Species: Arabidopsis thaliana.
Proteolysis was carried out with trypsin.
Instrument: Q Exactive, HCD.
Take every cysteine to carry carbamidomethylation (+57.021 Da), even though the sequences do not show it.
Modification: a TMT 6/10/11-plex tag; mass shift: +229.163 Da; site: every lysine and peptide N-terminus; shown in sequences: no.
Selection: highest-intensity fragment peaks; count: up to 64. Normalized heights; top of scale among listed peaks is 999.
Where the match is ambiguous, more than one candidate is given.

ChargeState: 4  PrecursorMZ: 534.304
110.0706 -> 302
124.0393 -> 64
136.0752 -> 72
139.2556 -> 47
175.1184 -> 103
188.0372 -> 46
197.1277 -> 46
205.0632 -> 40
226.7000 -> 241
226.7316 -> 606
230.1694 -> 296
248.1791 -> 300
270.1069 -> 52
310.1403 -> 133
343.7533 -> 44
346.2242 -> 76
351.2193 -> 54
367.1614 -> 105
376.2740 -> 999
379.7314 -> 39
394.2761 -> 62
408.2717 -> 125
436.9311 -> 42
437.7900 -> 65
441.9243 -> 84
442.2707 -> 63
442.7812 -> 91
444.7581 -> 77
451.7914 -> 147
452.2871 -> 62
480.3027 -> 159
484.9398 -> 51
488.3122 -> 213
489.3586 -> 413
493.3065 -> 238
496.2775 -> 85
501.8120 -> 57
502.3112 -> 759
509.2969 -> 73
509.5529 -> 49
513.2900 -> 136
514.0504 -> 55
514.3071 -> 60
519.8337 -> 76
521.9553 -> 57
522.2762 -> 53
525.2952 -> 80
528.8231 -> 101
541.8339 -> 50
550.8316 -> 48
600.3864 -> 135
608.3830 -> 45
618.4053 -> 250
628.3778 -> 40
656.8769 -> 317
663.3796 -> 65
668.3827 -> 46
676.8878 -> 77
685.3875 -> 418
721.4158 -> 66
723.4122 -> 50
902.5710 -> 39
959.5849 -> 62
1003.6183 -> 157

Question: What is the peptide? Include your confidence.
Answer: KVESTPPDGM[Oxidation]ELK
Match confidence: firm
Other possibilities: -

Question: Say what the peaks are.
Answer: 205.0632 (internal GM[Oxidation]); 230.1694 (cleaved tag); 270.1069 (internal PDG); 310.1403 (internal PPD); 343.7533 (b(2)(2+)); 367.1614 (internal PPDG); 376.2740 (y(1)); 408.2717 (b(3)(2+)); 442.7812 (b(4)-H2O(2+)); 451.7914 (b(4)(2+)); 452.2871 (b(4)(2+) isotope); 489.3586 (y(2)); 493.3065 (b(5)-H2O(2+)); 502.3112 (b(5)(2+)); 541.8339 (b(6)-H2O(2+)); 550.8316 (b(6)(2+)); 600.3864 (y(3)-H2O); 618.4053 (y(3)); 656.8769 (b(8)(2+)); 685.3875 (b(9)(2+)); 902.5710 (b(4)); 1003.6183 (b(5))

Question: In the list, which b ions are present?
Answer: b2, b3, b4, b5, b6, b8 and b9.

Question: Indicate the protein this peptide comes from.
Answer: Protein SGT1 homolog B (SGT1B, Q9SUT5), residues 342 to 354.

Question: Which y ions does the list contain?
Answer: y1, y2 and y3.